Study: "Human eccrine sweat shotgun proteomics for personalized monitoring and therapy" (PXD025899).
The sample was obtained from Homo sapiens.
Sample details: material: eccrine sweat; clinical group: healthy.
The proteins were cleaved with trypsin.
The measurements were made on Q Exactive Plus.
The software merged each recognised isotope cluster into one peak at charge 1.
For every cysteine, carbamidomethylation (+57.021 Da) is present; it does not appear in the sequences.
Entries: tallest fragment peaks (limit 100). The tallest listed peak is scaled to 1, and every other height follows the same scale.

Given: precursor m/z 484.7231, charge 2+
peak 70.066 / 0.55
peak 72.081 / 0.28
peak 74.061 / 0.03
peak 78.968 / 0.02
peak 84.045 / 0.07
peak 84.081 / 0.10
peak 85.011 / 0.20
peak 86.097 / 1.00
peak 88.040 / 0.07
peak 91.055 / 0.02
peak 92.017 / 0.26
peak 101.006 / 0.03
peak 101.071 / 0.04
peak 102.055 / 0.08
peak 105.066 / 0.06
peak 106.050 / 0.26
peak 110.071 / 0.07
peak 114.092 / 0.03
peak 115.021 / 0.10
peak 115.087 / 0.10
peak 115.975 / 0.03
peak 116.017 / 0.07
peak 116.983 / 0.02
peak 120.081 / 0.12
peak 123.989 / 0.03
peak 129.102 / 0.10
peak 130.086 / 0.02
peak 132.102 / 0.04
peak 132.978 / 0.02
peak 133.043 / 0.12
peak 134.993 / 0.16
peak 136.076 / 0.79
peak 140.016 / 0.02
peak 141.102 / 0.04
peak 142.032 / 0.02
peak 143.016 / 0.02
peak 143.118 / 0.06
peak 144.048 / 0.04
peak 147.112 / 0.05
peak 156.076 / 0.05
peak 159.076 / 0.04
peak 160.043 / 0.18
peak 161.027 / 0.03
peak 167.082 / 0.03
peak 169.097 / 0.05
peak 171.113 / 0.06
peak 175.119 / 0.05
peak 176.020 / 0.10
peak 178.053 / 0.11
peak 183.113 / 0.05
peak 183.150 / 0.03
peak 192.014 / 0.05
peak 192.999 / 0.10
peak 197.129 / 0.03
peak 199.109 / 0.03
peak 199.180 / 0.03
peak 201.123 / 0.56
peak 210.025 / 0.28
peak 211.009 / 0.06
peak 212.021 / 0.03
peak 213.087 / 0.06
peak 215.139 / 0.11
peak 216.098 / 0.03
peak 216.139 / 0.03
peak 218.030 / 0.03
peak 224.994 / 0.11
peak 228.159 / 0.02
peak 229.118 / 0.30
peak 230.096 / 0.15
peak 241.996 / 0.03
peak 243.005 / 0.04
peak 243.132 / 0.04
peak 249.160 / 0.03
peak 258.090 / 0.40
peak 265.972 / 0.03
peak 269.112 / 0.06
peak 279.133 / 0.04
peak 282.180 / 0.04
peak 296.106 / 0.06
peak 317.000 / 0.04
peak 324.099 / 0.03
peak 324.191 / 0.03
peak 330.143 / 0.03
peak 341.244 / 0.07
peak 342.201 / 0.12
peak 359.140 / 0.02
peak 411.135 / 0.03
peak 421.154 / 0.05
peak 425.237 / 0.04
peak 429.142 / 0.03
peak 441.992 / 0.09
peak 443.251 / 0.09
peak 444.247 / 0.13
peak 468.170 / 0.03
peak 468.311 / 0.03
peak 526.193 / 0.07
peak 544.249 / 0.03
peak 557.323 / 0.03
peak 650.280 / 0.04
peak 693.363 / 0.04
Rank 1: DLLTPCYS (prob. 0.75)
Observed mass: 967.432 Da
Peaks accounted for: 86.097: imm. L/I; 136.076: imm. Y; 201.123: a2; 70.066: imm. P; 258.090: internal PC; 229.118: b2; 106.050: y1; 230.096: internal PC-CO; 133.043: imm. C(cam); 342.201: b3; 215.139: internal LT; 443.251: b4; 526.193: y4; 88.040: a1; 269.112: y2; 171.113: internal TP-CO; 296.106: internal CY-CO; 421.154: internal PCY; 425.237: b4-H2O; 411.135: y3-H2O; 197.129: internal LT-H2O; 324.099: internal CY; 199.109: internal TP; 324.191: b3-H2O; 74.061: imm. T; 429.142: y3; 359.140: internal TPC